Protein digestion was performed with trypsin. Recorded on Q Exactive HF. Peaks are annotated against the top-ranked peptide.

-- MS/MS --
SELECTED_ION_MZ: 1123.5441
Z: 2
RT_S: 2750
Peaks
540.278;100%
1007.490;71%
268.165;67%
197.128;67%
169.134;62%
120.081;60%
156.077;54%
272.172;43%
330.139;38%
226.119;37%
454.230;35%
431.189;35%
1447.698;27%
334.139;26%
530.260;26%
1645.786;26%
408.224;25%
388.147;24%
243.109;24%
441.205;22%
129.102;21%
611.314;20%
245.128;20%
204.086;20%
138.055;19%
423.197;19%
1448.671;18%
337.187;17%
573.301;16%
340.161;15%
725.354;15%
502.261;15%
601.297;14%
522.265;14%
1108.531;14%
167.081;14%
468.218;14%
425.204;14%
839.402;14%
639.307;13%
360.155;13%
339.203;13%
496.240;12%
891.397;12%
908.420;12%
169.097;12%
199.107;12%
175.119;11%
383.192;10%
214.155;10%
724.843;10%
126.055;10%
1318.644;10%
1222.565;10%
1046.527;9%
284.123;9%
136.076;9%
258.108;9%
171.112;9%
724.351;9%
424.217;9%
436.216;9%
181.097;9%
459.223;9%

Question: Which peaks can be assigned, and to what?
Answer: 156.077 [y1 +H], 243.109 [y2 +S], 330.139 [y3 +S], 540.278 [y5 +PI], 611.314 [y6 +A], 725.354 [y7 +N], 839.402 [y8 +N], 1007.490 [y10 +PA], 1108.531 [y11 +T], 1222.565 [y12 +N], 1447.698 [y14 +PQ], 724.351 [y14²⁺], 1645.786 [y16 +PT], 334.139 [b3 +ADF], 431.189 [b4 +P], 530.260 [b5 +V], 601.297 [b6 +A], 522.265 [y5-H2O], 1318.644 [b13-H2O], 573.301 [a6], 169.097 [int AP], 169.134 [int PV-CO], 171.112 [int VA], 181.097 [int PT-H2O], 197.128 [int PV], 199.107 [int PT], 226.119 [int PQ], 245.128 [int FP], 268.165 [int PVA], 340.161 [int PQN], 360.155 [int DFP], 424.217 [int PTPQ], 441.205 [int TPQN], 459.223 [int DFPV], 468.218 [int PANNA], 639.307 [int PTPQNT], 120.081 [immonium F]

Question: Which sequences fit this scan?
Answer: ADFPVAPTPQNTPANNAPISSH (confident, 99%)

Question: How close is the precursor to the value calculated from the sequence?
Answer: m/z calculated: 1123.5455. Resulting error: -1.2 ppm.

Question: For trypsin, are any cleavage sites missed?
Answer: The peptide contains none.